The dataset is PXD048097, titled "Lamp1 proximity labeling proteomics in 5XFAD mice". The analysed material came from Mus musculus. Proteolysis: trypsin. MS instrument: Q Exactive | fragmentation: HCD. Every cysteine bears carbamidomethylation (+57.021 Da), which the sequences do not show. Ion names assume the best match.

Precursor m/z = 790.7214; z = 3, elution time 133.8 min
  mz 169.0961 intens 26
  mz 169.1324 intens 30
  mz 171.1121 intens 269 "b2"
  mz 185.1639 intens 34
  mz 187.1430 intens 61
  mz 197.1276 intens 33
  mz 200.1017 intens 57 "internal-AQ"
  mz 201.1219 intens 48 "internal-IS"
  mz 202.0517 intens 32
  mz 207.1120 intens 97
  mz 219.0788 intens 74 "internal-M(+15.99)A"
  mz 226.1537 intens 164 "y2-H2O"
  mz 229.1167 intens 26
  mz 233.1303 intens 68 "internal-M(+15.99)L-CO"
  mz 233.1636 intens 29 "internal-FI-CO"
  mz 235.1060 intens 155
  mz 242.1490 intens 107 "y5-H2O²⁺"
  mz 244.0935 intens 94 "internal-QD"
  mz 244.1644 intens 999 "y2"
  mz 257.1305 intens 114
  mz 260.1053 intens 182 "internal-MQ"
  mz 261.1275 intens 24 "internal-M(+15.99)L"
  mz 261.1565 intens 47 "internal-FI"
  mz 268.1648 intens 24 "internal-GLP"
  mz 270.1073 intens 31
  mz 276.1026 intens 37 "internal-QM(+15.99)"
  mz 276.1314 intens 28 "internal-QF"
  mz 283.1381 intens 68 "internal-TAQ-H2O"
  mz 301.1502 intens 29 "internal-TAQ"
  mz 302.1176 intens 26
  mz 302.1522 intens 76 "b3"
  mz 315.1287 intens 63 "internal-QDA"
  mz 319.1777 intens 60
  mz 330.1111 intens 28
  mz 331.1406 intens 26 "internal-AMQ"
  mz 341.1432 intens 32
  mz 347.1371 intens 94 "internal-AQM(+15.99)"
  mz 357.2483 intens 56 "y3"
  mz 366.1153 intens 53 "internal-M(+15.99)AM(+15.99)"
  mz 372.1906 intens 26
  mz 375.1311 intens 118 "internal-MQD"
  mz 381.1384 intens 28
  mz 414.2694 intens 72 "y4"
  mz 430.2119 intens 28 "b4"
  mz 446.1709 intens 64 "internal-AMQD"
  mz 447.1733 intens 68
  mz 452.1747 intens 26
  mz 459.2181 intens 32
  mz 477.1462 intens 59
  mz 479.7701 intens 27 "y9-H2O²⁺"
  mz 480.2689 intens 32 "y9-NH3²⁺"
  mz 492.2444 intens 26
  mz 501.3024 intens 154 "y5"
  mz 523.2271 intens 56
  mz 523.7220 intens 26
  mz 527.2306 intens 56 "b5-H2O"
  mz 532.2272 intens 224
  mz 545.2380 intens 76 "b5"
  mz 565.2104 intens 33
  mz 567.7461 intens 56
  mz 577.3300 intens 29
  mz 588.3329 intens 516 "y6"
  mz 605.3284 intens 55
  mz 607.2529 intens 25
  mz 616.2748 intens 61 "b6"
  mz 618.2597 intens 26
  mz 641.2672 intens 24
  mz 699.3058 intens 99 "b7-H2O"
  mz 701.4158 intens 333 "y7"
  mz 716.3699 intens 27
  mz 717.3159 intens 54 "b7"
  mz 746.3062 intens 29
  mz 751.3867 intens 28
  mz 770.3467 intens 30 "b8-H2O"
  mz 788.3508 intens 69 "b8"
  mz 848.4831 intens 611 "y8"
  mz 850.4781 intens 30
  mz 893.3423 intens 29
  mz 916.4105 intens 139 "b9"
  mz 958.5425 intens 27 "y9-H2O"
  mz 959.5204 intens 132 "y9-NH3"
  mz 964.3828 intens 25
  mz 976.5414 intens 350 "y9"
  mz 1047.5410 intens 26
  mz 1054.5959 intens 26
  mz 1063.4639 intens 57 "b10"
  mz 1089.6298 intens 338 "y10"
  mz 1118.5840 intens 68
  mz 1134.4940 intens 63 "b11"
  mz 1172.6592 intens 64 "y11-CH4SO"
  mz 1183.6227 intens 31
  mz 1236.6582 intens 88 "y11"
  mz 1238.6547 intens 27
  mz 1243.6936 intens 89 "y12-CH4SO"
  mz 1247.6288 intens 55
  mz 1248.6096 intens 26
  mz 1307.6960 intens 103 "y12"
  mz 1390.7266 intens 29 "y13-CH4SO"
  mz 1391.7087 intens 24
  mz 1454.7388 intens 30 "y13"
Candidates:
1) VAMQDATAQM(+15.99)AM(+15.99)LQFISSGLPK 0.99
Elemental formula: C101H168N26O33S3
Calculated mass: 2369.1429 Da
Mass error: -0.2 ppm
Share of listed intensity explained: 76%
Observed mass: 2369.142 Da